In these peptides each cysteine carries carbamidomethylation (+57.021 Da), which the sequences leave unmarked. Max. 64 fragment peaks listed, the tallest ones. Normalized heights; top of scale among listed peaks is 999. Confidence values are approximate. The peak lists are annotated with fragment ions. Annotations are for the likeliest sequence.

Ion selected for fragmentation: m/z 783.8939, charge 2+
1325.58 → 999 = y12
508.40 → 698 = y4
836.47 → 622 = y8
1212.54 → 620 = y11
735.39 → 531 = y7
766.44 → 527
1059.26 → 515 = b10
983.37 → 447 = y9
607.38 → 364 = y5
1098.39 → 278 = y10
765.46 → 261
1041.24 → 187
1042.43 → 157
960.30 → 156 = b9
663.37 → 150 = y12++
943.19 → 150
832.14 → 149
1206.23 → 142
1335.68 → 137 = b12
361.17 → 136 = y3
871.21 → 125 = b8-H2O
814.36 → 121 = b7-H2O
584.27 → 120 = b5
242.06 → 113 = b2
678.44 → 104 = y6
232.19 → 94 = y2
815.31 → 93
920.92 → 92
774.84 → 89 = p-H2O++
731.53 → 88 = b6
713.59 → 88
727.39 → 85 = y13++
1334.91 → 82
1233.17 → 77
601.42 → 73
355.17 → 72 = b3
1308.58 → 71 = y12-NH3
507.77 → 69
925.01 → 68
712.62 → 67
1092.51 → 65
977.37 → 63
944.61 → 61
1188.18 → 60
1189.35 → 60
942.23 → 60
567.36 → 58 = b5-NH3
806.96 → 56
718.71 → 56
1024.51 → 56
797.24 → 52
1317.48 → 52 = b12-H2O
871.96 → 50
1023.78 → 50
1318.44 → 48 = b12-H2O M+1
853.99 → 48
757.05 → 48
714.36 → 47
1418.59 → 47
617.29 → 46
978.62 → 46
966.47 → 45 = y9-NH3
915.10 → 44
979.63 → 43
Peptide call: LQLNDFTGAVFEGR [high]
Formula: C70H107N19O22
Calculated monoisotopic mass: 1565.7838 Da
Error: -6.7 ppm
Explained intensity: 68%
Neutral mass: 1565.773 Da
Residues the ladder does not order: G13-R14

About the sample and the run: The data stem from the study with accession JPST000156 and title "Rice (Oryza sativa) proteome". The sample was sourced from Oryza sativa. Experimental condition: material: undifferentiated cultured cells; extract: tryptic digest; fraction: IEF fraction 1. Proteins were proteolysed with trypsin. Run on LTQ Orbitrap. Fragments were measured at unit resolution, so match them within 0.5 m/z.